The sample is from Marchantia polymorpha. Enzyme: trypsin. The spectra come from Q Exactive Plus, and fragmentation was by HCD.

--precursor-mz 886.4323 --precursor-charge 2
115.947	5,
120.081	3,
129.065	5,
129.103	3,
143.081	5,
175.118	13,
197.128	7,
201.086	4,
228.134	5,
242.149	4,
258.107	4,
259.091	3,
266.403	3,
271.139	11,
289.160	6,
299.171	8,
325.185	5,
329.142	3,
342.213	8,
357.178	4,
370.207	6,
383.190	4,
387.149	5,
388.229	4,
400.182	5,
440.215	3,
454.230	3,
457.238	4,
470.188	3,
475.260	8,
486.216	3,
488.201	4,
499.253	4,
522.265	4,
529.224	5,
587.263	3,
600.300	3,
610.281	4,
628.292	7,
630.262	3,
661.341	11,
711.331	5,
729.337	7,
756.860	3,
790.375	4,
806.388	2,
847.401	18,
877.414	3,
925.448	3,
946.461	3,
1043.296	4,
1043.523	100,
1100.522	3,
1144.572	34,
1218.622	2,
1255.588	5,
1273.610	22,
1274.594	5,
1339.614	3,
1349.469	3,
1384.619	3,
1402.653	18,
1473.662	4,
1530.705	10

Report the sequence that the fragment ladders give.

Precursor neutral mass is 1770.850 Da (m/z 886.4323, charge state 2+).

y series (read from the C-terminus; start 19.018, water plus a proton):
y1 175.118: +156.100 = R
y2 289.160: +114.042 = N
y3 388.229: +99.069 = V
y4 475.260: +87.031 = S
y5 661.341: +186.081 = W
y6 790.375: +129.034 = E
y7 847.401: +57.026 = G
y8 946.461: +99.060 = V
y9 1043.523: +97.062 = P
y10 1144.572: +101.049 = T
y11 1273.610: +129.038 = E
y12 1402.653: +129.043 = E
y ion 1530.705: +128.052 = a gap, perhaps Q, or A + G
What is left from the last y ion to MH+: 241.15 = a gap, perhaps L/I + Q

The b series goes from the N-terminus, and its starting value is a proton (1.007):
b2 143.081: +142.074 = a mass that would fit A + A
b3 242.149: +99.068 = V
b4 299.171: +57.022 = G
b5 370.207: +71.036 = A
b6 499.253: +129.046 = E
b7 628.292: +129.039 = E
b8 729.337: +101.045 = T
b10 925.448: +196.111 = a gap, perhaps P + V
b ion 1384.619: +459.171 = unidentified residues
End of the b ladder to MH+ - H2O: 369.23 = unidentified residues

Together the steps give <gap 142.074>VGAEETPVGEWSVNR, with each open stretch written as its mass.

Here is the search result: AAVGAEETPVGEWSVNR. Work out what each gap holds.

AA weighs 142.074, for the gap of 142.074.
Whole peptide: calculated 1770.854 Da, measured 1770.850.

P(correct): 0.99
Fragment annotation:
int GA: 129.07
b2: 143.08
y1: 175.12
int PV: 197.13
int AE: 201.09
int AVG: 228.13
b3: 242.15
int GAE: 258.11
int EE: 259.09
y2: 289.16
b4: 299.17
a5: 342.21
int VGAE: 357.18
b5: 370.21
int PVGE: 383.19
int GAEE: 387.15
y3: 388.23
y4: 475.26
b6: 499.25
y9^2: 522.27
a7: 600.30
b7-H2O: 610.28
b7: 628.29
y5: 661.34
b8-H2O: 711.33
b8: 729.34
y14-H2O^2: 756.86
y6: 790.38
y15-H2O^2: 806.39
y7: 847.40
precursor-H2O^2: 877.41
b10: 925.45
y8: 946.46
y9: 1043.52
y10: 1144.57
y11-H2O: 1255.59
y11: 1273.61
b14: 1384.62
y12: 1402.65
y14: 1530.71